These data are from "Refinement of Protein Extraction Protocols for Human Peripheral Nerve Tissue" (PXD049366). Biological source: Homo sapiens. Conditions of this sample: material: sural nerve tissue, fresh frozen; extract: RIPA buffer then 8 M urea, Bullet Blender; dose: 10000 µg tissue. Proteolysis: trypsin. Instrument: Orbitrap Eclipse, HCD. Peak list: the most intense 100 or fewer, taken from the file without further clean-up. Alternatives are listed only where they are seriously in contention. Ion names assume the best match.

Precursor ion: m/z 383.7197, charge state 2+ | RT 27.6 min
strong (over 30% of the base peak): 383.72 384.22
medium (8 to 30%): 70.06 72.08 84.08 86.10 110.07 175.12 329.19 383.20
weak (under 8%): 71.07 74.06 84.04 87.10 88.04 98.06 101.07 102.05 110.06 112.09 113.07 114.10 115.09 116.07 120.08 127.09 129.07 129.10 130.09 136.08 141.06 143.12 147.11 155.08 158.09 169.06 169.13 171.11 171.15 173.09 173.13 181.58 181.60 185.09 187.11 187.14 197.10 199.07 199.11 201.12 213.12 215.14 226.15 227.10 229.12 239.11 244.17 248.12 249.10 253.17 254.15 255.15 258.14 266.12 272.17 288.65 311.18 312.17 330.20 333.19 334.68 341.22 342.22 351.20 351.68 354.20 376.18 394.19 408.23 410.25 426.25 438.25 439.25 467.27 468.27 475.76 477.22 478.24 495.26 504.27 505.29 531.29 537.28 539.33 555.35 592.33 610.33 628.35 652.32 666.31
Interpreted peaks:
175.12: y1 +R
272.17: y2 +P
329.19: y3 +G
426.25: y4 +P
610.33: y6 +PS
438.25: b4
495.26: b5 +G
592.33: b6 +P
158.09: y1-NH3
255.15: y2-NH3
311.18: y3-H2O
312.17: y3-NH3
408.23: y4-H2O
478.24: b5-NH3
410.25: a4
467.27: a5
383.72: precursor++
70.06: P immonium
112.09: R-NH3 immonium
71.07: P immonium isotope
330.20: y3 isotope
384.22: precursor++ isotope
439.25: b4 isotope
Likeliest peptide: RPSPGPR
Assignment confidence: 95%
Mods: none | Calculated mass: 765.4246 Da | Error: +0.4 ppm | Protein: Katanin p60 ATPase-containing subunit A1 (KATNA1, O75449) | Protein's organism: Homo sapiens | Order not fixed by the main ion series: P2-S3